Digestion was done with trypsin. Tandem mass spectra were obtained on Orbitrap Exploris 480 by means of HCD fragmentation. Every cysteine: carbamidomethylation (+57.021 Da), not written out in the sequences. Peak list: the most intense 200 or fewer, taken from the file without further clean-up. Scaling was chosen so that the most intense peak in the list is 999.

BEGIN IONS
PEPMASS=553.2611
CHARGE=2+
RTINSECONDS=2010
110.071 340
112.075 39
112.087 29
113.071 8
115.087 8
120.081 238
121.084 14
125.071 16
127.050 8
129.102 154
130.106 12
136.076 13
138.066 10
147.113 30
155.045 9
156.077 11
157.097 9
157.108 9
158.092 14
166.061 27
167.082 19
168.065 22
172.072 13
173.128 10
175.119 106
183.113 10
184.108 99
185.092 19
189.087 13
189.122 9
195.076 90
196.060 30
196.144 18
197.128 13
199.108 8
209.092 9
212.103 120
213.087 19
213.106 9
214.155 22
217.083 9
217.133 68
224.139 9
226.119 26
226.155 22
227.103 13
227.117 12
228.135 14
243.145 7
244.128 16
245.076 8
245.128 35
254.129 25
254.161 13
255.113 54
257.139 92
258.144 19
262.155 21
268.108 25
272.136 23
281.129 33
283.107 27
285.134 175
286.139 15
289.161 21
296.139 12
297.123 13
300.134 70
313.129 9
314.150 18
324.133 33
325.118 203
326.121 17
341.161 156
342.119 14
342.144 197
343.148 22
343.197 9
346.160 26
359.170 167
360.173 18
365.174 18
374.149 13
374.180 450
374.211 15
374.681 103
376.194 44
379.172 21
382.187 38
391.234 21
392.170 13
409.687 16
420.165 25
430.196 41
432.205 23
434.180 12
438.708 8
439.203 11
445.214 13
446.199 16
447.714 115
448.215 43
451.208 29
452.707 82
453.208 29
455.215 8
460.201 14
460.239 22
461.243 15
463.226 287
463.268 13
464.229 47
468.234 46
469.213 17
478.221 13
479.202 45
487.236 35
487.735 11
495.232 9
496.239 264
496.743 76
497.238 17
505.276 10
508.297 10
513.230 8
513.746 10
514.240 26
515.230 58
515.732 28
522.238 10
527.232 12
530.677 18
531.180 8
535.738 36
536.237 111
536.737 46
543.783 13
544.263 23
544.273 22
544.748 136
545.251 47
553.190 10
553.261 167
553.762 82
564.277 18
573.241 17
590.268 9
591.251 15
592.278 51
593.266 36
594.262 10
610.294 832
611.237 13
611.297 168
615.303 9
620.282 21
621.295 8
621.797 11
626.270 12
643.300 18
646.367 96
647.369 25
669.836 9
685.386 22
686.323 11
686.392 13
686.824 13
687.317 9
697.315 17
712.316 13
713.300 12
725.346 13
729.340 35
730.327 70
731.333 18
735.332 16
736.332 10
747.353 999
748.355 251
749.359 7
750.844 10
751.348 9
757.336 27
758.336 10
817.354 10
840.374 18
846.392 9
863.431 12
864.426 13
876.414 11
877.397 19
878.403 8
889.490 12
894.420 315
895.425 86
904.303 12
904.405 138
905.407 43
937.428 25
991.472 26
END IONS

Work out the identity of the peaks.
| m/z | ion |
|---|---|
| 110.071 | Imm-H |
| 112.087 | Imm-R-NH3 |
| 120.081 | Imm-F |
| 121.084 | Imm-F isotope |
| 157.108 | y1-H2O |
| 158.092 | y1-NH3 |
| 175.119 | y1 |
| 184.108 | a2 |
| 195.076 | b2-NH3 |
| 212.103 | b2 |
| 213.106 | b2 isotope |
| 217.133 | PF-CO internal |
| 245.128 | PF internal |
| 257.139 | FH-CO internal |
| 258.144 | FH-CO internal isotope |
| 272.136 | y2-NH3 |
| 285.134 | FH internal |
| 286.139 | FH internal isotope |
| 289.161 | y2 |
| 341.161 | b3-H2O |
| 342.144 | b3-NH3 |
| 343.148 | b3-NH3 isotope |
| 359.170 | b3 |
| 360.173 | b3 isotope |
| 365.174 | y6-H2O++ |
| 374.180 | y6++ |
| 374.681 | y6++ isotope |
| 376.194 | y3 |
| 382.187 | PFH internal |
| 432.205 | FHF internal |
| 438.708 | y7-H2O++ |
| 439.203 | y7-NH3++ |
| 445.214 | y4-H2O |
| 446.199 | y4-NH3 |
| 447.714 | y7++ |
| 448.215 | y7++ isotope |
| 463.226 | y4 |
| 464.229 | y4 isotope |
| 478.221 | b4-H2O |
| 479.202 | b4-NH3 |
| 487.236 | y8-H2O++ |
| 487.735 | y8-H2O++ isotope |
| 544.748 | parent-NH3++ |
| 545.251 | parent-NH3++ isotope |
| 553.261 | parent++ |
| 553.762 | parent++ isotope |
| 592.278 | y5-H2O |
| 593.266 | y5-NH3 |
| 610.294 | y5 |
| 611.297 | y5 isotope |
| 615.303 | a5 |
| 626.270 | b5-NH3 |
| 643.300 | b5 |
| 712.316 | b6-H2O |
| 713.300 | b6-NH3 |
| 729.340 | y6-H2O |
| 730.327 | b6 |
| 731.333 | b6 isotope |
| 747.353 | y6 |
| 748.355 | y6 isotope |
| 749.359 | y6 2nd isotope |
| 817.354 | b7 |
| 876.414 | y7-H2O |
| 877.397 | y7-NH3 |
| 878.403 | y7-NH3 isotope |
| 894.420 | y7 |
| 895.425 | y7 isotope |
| 991.472 | y8 |

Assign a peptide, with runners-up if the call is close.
{"NPFHFSSNR": "very strong"}

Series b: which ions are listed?
b2, b3, b5, b6 and b7.

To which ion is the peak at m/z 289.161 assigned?
Peak m/z 289.161 -> y2: the last 2 residues (NR), charge 1+.

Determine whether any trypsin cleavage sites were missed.
No missed cleavages.